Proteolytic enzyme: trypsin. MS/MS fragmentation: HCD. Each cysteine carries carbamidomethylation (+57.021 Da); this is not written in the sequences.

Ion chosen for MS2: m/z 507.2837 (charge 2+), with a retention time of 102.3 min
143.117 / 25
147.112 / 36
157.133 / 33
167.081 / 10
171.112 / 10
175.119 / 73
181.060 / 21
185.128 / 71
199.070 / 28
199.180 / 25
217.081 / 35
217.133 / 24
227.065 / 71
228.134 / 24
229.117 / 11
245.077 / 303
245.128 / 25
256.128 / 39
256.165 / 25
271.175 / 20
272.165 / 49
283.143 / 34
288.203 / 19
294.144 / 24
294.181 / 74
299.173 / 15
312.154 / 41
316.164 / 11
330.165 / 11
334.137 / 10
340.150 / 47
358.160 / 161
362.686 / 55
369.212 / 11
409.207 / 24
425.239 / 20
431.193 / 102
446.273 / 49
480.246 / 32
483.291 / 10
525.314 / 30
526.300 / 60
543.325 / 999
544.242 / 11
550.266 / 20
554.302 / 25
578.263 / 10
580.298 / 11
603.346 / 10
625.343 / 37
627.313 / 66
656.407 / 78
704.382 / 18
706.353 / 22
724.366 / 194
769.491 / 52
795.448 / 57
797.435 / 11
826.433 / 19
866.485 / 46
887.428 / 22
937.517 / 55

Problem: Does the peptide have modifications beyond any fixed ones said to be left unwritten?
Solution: No.

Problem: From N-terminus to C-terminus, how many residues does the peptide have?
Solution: Length: 9 residues.

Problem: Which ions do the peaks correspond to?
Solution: y1 175.119 | a2 217.081 | b2-H2O 227.065 | internal DL 229.117 | b2 245.077 | internal PSA 256.128 | y2-NH3 271.175 | y5 2+ 272.165 | y2 288.203 | a3 330.165 | b3-H2O 340.150 | b3 358.160 | internal IPSA 369.212 | y4 446.273 | y5-H2O 525.314 | y5-NH3 526.300 | y5 543.325 | y6 656.407 | y7 769.491

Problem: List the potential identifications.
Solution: EDLIPSALR 99%
Likely interfering peptide: LAAVGGLAAGIAHEIR, 3+, precursor 506.96. Ions: b2 185.128 | b3 256.165 | y4 554.302 | y5 625.343 | y7 795.448 | y8 866.485 | y9 937.517